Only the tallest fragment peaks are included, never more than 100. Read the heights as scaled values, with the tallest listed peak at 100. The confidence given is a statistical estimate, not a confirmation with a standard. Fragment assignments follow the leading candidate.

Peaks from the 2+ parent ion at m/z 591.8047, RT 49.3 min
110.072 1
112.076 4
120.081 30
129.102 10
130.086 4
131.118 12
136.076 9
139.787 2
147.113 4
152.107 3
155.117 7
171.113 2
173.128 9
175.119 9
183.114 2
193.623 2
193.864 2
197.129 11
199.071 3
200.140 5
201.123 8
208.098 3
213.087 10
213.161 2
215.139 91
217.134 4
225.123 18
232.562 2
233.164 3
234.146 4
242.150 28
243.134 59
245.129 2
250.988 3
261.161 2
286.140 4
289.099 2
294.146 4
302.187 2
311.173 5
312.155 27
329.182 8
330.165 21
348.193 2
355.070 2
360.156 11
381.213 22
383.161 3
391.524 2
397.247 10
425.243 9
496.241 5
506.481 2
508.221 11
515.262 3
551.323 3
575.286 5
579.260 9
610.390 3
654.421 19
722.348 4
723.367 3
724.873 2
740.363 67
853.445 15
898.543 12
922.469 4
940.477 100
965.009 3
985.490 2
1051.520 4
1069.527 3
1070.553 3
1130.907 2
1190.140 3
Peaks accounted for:
120.081,imm. F
129.102,y1-18
130.086,y1-17
147.113,y1
173.128,internal-SI-28
183.114,internal-SI-18
201.123,internal-SI
213.087,internal-PD
215.139,a2
217.134,internal-FP-28
225.123,b2-18
233.164,internal-IF-28
234.146,y2
243.134,b2
245.129,internal-FP
261.161,internal-IF
312.155,b3-18
330.165,b3
348.193,internal-SIF
360.156,internal-FPD
381.213,y3
425.243,b4-18
496.241,y4
575.286,y5-18
722.348,y6-18
740.363,y6
853.445,y7
922.469,y8-18
940.477,y8
1051.520,y9-18
1069.527,y9
Candidates, best first:
#1 LQ(+0.98)SIFPDFSK 0.99
Formula: C56H83N11O17
Calculated monoisotopic mass: 1181.5968 Da
Matched intensity: 71%
Bond coverage: 8 of 9
Measured neutral mass: 1181.595 Da

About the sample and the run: The sample originates from Homo sapiens. Digestion enzyme: trypsin. Which fragmentation method? HCD.